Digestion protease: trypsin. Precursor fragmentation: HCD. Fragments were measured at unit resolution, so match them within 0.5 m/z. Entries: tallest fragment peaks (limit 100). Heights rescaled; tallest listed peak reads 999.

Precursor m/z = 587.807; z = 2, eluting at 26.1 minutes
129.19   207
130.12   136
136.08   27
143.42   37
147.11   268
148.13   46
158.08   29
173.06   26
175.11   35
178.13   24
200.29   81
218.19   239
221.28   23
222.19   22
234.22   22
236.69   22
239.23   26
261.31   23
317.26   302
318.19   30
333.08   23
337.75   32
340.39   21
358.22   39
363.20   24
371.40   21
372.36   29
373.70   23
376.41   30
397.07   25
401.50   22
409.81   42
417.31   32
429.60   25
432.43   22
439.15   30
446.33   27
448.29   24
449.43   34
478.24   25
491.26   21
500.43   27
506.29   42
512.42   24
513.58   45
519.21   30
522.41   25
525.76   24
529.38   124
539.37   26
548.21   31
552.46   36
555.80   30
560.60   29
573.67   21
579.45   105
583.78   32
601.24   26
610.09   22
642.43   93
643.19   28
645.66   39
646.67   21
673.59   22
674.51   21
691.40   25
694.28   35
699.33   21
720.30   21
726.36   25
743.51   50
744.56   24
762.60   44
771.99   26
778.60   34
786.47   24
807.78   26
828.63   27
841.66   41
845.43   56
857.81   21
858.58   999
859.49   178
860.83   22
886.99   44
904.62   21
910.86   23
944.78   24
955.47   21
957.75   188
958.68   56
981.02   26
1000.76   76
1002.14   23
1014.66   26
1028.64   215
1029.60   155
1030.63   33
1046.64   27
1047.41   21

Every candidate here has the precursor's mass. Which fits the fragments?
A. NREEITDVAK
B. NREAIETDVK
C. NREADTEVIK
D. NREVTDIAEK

Choice A, NREEITDVAK. Number of matched b and y ions: 14 for A, 3 for B, 3 for C and 5 for D.

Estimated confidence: 99%
Fragment annotation: b7 858.58; y3 317.26; y1 147.11; y2 218.19; b9 1028.64; y1-H2O 129.19; b8 957.75; b7 iso1 859.49; b9 iso1 1029.60; b4 529.38; b5 642.43; y2-H2O 200.29; b8 iso1 958.68; b6 743.51; b4-NH3 512.42; b6 iso1 744.56; y4 432.43; y8 904.62